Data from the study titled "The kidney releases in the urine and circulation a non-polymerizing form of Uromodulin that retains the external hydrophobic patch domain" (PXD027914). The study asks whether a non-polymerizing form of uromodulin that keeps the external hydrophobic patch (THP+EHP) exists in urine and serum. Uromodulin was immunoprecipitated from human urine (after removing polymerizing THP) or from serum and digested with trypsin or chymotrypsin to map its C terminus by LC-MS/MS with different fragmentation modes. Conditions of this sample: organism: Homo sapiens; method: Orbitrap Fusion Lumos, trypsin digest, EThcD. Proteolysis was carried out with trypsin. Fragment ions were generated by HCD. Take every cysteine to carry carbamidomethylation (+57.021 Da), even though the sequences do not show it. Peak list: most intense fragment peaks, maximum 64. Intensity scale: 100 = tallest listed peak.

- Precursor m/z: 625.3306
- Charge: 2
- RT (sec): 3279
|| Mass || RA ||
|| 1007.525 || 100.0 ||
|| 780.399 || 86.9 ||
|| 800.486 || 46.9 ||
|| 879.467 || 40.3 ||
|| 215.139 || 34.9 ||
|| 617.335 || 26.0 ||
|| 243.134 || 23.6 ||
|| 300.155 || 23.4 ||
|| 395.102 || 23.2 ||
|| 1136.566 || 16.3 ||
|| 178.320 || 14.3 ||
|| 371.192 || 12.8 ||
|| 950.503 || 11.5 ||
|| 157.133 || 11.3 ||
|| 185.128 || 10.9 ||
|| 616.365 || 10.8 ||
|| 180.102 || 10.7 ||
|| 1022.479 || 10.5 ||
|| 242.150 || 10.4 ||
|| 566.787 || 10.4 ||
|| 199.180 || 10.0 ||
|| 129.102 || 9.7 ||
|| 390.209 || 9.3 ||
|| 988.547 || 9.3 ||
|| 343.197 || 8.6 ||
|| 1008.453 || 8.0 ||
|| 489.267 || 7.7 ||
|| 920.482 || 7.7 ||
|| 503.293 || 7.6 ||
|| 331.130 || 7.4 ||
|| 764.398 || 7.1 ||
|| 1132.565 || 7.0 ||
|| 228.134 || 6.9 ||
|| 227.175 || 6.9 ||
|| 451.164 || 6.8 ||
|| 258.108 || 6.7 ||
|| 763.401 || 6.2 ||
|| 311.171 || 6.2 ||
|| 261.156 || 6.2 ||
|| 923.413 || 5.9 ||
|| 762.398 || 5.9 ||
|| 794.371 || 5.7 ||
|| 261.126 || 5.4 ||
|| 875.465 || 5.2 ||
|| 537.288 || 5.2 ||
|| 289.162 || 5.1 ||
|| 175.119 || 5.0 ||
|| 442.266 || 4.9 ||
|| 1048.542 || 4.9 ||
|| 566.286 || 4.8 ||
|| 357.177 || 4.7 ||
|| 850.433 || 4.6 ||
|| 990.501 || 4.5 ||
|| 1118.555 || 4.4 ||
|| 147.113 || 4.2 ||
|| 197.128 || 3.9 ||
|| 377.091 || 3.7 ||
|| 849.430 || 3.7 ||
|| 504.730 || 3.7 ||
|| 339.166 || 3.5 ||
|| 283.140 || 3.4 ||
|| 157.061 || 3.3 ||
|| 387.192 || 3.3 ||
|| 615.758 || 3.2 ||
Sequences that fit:
#1 LEGAVYNLTNR (confidence 99%)
Backbone bonds with an ion: 10 of 10
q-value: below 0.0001
Observed mass: 1248.647 Da
Order not fixed by the main ion series: none
Peaks accounted for: [(1007.525, "y9"), (780.399, "y6"), (879.467, "y7"), (215.139, "a2"), (617.335, "y5"), (243.134, "b2"), (300.155, "b3"), (1136.566, "y10"), (371.192, "b4"), (950.503, "y8"), (390.209, "y3"), (343.197, "a4"), (503.293, "y4"), (228.134, "int. NL"), (258.108, "int. EGA"), (289.162, "y2"), (175.119, "y1"), (357.177, "int. EGAV"), (990.501, "y9-NH3"), (1118.555, "y10-H2O")]